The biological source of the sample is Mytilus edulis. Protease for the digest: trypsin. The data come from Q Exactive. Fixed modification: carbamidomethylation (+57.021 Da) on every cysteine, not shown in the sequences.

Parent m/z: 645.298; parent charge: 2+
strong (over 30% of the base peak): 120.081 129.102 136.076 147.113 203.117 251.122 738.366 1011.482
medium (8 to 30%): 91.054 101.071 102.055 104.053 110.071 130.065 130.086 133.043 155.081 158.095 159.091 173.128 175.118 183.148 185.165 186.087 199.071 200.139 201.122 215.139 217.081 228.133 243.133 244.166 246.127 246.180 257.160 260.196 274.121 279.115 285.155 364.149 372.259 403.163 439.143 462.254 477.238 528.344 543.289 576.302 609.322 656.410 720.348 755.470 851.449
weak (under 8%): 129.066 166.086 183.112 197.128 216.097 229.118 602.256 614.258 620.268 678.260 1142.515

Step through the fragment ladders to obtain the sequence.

For the precursor at m/z 645.298 in charge state 2+, the neutral mass is 1288.581 Da.

y series, C-terminal residue first, counted from water plus a proton (19.018):
y1 147.113: +128.095 = K
y2 246.180: +99.067 = V
y4 462.254: +216.074 = a gap consistent with D + T, or E + S
y5 609.322: +147.068 = F
y6 738.366: +129.044 = E
y7 851.449: +113.083 = L/I
y8 1011.482: +160.033 = C(+57.02)
y9 1142.515: +131.033 = M
The whole peptide (MH+) lies 147.07 above the last y ion, matching F

Take a proton (1.007) as the start and read the b series from the N-terminus:
b2 279.115: +278.108 = a gap consistent with D + Y, or F + M
b3 439.143: +160.028 = C(+57.02)

Together the steps give FMCLEF[216.074]VK, with each open stretch written as its mass. Read L as L or I.

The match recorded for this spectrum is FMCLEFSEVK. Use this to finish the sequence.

- SE: calculated 216.075, observed 216.074
Peptide mass: 1288.583 Da (calculated).

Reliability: 0.99
Fragment annotation: 102.055 immonium E, 104.053 immonium M, 120.081 immonium F, 129.102 y1-H2O+, 130.086 y1-NH3+, 133.043 immonium C(cam), 147.113 y1+, 246.180 y2+, 251.122 a2+, 279.115 b2+, 364.149 internal EFS, 403.163 internal CLE, 439.143 b3+, 462.254 y4+, 609.322 y5+, 720.348 y6-H2O+, 738.366 y6+, 851.449 y7+, 1011.482 y8+, 1142.515 y9+